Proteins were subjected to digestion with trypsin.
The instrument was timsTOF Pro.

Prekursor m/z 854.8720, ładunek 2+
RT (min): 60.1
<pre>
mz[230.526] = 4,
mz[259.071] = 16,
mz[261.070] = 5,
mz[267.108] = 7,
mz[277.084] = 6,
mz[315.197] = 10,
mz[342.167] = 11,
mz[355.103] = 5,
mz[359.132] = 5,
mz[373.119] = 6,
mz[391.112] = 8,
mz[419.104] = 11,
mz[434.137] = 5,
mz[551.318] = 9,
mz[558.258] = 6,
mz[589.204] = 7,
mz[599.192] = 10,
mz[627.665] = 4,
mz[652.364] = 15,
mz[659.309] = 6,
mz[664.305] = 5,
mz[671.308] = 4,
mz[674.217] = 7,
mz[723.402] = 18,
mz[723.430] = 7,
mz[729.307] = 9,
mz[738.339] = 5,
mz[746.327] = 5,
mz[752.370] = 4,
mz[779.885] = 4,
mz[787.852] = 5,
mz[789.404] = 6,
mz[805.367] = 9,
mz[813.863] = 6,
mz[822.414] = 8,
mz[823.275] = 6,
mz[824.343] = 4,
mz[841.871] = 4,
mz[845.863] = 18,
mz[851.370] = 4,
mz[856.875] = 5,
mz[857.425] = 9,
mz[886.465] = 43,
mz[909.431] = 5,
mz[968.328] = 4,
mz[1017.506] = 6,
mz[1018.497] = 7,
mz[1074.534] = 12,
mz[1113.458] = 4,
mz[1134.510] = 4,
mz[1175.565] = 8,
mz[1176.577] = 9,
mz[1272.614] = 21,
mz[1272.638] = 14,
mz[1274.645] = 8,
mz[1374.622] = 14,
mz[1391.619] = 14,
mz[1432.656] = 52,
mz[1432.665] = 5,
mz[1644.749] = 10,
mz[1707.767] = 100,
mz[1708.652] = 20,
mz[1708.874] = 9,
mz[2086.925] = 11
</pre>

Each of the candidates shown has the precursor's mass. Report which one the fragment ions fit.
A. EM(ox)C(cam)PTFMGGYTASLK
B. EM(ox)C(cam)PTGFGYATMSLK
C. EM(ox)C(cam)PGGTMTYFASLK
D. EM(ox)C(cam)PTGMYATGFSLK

Best fit: D

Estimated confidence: confident, 99%
Ion assignments: y13 1432.66 | y8 886.47 | y7 723.40 | precursor-H2O++ 845.86 | b2-H2O 259.07 | y6 652.36 | y12 1272.64 | y10 1074.53 | b3-H2O 419.10 | y11 isotope 1176.58 | y5 551.32 | y11 1175.57 | b3-CH4SO 373.12 | b2 277.08 | b7 823.28 | y9 1017.51 | b8-H2O 968.33